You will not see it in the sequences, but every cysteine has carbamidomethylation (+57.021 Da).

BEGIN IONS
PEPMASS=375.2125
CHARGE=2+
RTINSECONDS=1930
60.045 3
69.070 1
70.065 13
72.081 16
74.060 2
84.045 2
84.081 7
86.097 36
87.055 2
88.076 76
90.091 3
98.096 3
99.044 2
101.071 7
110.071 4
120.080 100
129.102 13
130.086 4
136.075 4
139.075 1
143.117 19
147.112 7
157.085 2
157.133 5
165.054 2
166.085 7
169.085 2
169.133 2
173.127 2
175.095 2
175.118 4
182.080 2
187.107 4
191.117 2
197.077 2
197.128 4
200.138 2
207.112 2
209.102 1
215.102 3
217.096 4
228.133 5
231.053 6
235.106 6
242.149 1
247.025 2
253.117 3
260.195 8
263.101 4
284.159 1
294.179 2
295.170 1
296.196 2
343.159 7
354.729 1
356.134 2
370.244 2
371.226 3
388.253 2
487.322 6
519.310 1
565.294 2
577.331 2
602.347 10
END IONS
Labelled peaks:
147.112: y1
294.179: y2
565.294: y5
242.149: b3
129.102: y1-H2O
130.086: y1-NH3
157.133: a2
343.159: internal-AGDV
72.081: imm(V)
84.081: imm(K-NH3)
86.097: imm(L/I)
120.080: imm(F)
Sequence: IAGDVFK (0.60); FSSAPIK (0.05)
The evidence is split between these peptides.
Precursor neutral mass: 748.410 Da

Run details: Conditions of this sample: material: liver. The digestion used trypsin. Fragmented using HCD.